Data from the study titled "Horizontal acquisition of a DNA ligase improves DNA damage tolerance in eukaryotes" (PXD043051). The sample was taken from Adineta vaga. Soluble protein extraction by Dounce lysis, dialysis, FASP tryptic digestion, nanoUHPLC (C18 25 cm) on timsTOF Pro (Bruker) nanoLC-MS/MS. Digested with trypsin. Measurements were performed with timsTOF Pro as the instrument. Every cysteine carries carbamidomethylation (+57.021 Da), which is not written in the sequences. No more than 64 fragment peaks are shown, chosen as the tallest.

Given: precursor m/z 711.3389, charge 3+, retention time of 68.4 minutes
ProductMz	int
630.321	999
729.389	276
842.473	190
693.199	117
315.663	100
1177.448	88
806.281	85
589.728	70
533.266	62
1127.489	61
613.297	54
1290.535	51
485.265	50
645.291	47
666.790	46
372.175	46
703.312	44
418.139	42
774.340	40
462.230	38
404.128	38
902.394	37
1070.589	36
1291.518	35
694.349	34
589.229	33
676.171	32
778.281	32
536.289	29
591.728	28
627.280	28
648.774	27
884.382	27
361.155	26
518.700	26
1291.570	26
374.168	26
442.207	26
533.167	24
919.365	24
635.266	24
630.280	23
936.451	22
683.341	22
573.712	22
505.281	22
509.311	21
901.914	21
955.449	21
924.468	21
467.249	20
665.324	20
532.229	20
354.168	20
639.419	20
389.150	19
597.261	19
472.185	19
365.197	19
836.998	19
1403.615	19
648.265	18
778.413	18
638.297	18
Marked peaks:
y6++ 315.663
b3-H2O 354.168
y7++ 365.197
b3 372.175
y3-NH3 374.168
internal CDI 389.150
internal CEQ 418.139
y4 462.230
b4-H2O 467.249
b4 485.265
internal EQCD 533.167
y5 533.266
y6-NH3 613.297
b5-H2O 627.280
y6 630.321
b5 645.291
y7 729.389
b6 774.340
y8 842.473
b7-H2O 884.382
b7 902.394
y10 1070.589
b9 1177.448
b10 1290.535
b11 1403.615
Top candidate: EELLCEQCDILVPAASER, 99%
Modifications: only the fixed ones
Precursor mass error: +1.1 ppm
Backbone bonds with an ion: 12 of 17
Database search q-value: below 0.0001
Neutral mass: 2130.995 Da
Order taken from the database: E1-L3, A15-R18